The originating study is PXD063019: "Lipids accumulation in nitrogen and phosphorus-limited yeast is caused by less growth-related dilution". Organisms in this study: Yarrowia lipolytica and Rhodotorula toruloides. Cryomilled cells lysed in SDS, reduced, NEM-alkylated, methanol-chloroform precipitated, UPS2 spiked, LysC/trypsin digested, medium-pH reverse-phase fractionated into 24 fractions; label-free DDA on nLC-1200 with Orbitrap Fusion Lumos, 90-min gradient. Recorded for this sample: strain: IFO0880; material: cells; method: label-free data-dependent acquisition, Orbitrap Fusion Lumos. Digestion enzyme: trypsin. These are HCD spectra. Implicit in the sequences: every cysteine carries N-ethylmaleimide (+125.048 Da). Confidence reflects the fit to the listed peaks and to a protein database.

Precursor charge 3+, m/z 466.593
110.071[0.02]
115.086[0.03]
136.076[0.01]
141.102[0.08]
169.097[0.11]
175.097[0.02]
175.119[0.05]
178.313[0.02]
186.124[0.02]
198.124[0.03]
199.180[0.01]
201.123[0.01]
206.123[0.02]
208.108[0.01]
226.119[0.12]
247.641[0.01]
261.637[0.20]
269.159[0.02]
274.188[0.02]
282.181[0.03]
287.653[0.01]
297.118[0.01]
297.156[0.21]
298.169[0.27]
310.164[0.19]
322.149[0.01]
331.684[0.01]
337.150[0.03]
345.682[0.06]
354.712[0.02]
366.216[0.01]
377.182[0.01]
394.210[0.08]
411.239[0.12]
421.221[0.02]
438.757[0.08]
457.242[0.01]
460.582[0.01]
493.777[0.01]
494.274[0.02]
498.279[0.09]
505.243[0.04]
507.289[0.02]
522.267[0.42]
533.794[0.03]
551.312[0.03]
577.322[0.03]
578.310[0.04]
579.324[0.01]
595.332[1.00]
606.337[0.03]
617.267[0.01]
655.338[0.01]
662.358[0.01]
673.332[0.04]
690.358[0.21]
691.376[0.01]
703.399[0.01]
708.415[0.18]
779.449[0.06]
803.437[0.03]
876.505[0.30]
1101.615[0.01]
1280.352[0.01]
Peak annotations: 110.071 (imm. H), 141.102 (a2), 169.097 (b2), 175.119 (y1), 198.124 (int(QP-28)), 226.119 (int(QP)), 269.159 (a3), 274.188 (y2), 282.181 (int(PAL)), 297.156 (b3), 298.169 (y5^2), 322.149 (int(PSH)), 354.712 (y6^2), 366.216 (a4), 377.182 (b4-17), 394.210 (b4), 421.221 (int(PSHV)), 438.757 (y8^2), 493.777 (y9-18^2), 494.274 (y9-17^2), 498.279 (y4), 505.243 (b5-17), 507.289 (int(PQPAL)), 522.267 (b5), 551.312 (y10^2), 577.322 (y5-18), 578.310 (y5-17), 595.332 (y5), 606.337 (y11-18^2), 662.358 (a7), 673.332 (b7-17), 690.358 (b7), 708.415 (y6), 779.449 (y7), 803.437 (b8), 876.505 (y8), 1101.615 (y10)
Top candidate: PAQPQPALPSHVR
Probability: 99%
Also possible: n/a
Theoretical neutral mass: 1396.7575 Da
Bond coverage: 10 of 12
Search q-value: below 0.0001
Measured neutral mass: 1396.757 Da
Specificity: one end was not made by the enzyme
Order not fixed by the main ion series: P1-A2, S10-H11